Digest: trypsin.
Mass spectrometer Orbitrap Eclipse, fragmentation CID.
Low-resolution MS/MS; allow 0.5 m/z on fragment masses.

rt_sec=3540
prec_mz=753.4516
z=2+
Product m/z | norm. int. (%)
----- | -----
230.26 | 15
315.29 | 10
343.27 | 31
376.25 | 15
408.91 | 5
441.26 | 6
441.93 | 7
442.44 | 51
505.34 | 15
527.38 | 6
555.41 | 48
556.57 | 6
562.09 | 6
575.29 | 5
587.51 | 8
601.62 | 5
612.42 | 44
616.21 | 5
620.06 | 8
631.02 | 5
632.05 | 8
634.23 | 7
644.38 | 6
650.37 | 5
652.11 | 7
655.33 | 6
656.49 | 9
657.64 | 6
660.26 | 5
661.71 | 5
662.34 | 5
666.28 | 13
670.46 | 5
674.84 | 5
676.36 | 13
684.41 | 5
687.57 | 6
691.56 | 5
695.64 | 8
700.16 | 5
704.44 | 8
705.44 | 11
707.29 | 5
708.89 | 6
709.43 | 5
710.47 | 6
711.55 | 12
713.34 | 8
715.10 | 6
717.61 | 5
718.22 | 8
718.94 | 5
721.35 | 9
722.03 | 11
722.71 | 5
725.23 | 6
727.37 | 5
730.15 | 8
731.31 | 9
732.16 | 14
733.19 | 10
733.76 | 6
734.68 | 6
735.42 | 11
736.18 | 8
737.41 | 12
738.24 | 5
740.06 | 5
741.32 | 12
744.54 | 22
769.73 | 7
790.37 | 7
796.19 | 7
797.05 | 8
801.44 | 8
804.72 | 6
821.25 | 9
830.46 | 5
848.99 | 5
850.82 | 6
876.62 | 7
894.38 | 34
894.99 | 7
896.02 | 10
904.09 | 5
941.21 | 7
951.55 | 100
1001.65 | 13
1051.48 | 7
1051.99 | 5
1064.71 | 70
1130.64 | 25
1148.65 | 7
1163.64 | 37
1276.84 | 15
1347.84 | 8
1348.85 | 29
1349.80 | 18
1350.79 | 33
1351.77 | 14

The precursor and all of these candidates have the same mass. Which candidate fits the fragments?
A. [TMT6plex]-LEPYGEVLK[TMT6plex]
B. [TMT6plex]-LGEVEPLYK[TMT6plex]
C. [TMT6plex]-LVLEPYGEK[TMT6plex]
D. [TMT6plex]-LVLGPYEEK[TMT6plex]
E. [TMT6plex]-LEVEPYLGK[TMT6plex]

The answer is D. Totals of matched b and y ions: 6 for A, 5 for B, 13 for C, 15 for D and 7 for E.

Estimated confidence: confident
What each peak is:
ion	m/z
y6	951.55
y7	1064.71
b2	442.44
b3	555.41
b4	612.42
y8	1163.64
y5	894.38
b1	343.27
b8	1130.64
p-18^2	744.54
y1	376.25
y2	505.34
b7	1001.65
a1	315.29
y3	634.23
b3 M+1	556.57
a3	527.38
b5-18	691.56
b5	709.43